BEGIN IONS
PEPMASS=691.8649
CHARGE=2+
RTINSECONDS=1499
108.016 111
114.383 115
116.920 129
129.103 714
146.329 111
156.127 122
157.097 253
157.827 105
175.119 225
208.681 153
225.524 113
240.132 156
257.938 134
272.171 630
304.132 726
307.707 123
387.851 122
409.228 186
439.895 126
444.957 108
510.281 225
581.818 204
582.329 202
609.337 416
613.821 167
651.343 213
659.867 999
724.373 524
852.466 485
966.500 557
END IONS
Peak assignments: 659.867 (p-64^2), 304.132 (b3), 129.103 (a2), 272.171 (y2), 966.500 (y8), 724.373 (y6), 852.466 (y7), 609.337 (y5), 157.097 (b2), 175.119 (y1), 510.281 (y4), 581.818 (y10-64^2), 409.228 (y3), 613.821 (y10^2), 240.132 (b3-64)
Best candidate: GVM[+15.9949]INKDVTHPR 99%
Modified residues: oxidation on M3 | Molecular formula: C58H99N19O18S | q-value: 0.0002 | Protein match: T-complex protein 1 subunit gamma (CCT3, P49368) | Organism: Homo sapiens | Measured neutral mass: 1381.715 Da | Order not fixed by the main ion series: G1-V2

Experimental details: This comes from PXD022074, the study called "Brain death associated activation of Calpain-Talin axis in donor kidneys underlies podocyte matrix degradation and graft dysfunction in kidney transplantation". Taxonomy: Homo sapiens. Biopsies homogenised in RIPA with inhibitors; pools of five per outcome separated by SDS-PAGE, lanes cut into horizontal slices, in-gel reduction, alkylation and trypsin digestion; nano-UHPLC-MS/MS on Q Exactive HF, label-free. Recorded for this sample: run type: fraction series; material: kidney cortex biopsy, pooled; fraction: gel slice 12. Digest: trypsin. Instrument used: Q Exactive HF.